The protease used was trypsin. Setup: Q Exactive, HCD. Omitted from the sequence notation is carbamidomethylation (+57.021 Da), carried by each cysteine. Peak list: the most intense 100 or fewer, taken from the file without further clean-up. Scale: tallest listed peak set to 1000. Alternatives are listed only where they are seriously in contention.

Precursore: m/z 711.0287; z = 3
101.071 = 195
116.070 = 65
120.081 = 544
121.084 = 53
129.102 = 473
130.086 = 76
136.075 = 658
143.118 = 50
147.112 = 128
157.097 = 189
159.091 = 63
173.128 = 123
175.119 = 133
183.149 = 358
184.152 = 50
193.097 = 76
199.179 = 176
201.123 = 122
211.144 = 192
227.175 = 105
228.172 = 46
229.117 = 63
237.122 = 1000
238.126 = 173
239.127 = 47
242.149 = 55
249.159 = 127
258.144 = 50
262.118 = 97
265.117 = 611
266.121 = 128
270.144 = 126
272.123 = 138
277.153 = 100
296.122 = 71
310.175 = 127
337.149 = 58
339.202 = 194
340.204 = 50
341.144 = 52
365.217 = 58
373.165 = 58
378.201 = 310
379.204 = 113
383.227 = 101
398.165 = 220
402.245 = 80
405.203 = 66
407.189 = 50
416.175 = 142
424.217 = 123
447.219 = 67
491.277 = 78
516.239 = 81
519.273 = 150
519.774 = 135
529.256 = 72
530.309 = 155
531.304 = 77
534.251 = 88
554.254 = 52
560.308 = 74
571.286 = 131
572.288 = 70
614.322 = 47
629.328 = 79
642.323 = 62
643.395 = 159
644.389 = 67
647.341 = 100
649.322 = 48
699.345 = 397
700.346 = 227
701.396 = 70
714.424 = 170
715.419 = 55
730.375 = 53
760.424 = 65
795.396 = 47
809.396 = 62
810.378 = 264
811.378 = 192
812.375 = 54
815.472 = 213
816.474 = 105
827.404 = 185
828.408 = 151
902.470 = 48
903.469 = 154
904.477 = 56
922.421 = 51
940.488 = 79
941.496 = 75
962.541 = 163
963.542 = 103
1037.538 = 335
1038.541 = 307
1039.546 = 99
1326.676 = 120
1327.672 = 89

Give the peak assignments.
101.071 = Imm-Q, 120.081 = Imm-F, 121.084 = Imm-F iso1, 129.102 = a1, 136.075 = Imm-Y, 157.097 = b1, 175.119 = y1, 258.144 = int SGL, 272.123 = b2, 341.144 = b3-H2O, 398.165 = b4-H2O, 402.245 = y3, 416.175 = b4, 529.256 = b5, 530.309 = y4, 714.424 = y6, 815.472 = y7, 816.474 = y7 iso1, 962.541 = y8, 963.542 = y8 iso1, 1326.676 = y12, 1327.672 = y12 iso1

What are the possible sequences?
(carb)-IDSGLYLGSGYFTAIQNLR
Confidence: 0.90

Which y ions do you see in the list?
y1, y3, y4, y6, y7, y8 and y12.

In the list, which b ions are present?
b1, b2, b4 and b5.